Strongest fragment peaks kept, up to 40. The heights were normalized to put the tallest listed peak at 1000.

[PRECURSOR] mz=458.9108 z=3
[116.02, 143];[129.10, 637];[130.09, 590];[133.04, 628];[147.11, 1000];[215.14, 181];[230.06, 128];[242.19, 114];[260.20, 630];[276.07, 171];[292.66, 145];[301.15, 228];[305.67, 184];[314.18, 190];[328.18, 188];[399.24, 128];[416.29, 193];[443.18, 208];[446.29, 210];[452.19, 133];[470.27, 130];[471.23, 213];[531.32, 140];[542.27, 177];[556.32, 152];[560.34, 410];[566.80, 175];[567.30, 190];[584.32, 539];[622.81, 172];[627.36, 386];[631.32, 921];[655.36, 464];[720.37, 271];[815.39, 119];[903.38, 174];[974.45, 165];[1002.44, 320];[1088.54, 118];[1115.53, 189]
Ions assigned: y1-H2O 129.10, y1-NH3 130.09, imm. C(cam) 133.04, y1 147.11, a2 215.14, y2-H2O 242.19, y2 260.20, b5++ 292.66, internal NSV 301.15, b6++ 328.18, b3 399.24, y4 446.29, b4 470.27, internal ERAN 471.23, a5 556.32, y5 560.34, y10++ 566.80, y10++ 13C 567.30, b5 584.32, y11-NH3++ 622.81, a6 627.36, y11++ 631.32, b6 655.36, y6 720.37, b7 815.39, b10 1115.53
Possible sequences:
- IERANAC[Carbamidomethyl]NSVIK | 0.99
Molecular formula: C56H99N19O19S; Monoisotopic mass: 1373.7085 Da; Precursor mass error: +1.5 ppm; Explained intensity: 79%; Bond coverage: 10 of 11; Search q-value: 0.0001; Source protein: Sarcoplasmic/endoplasmic reticulum calcium ATPase 2 (Atp2a2, O55143); Protein's organism: Mus musculus; Neutral mass: 1373.711 Da

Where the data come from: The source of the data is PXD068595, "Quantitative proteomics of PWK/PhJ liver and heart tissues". The material is from Mus musculus. Experimental condition: strain: PWK/PhJ; material: heart. Protease used: trypsin. Peptides were fragmented with HCD and the spectra were recorded on Orbitrap Exploris 480.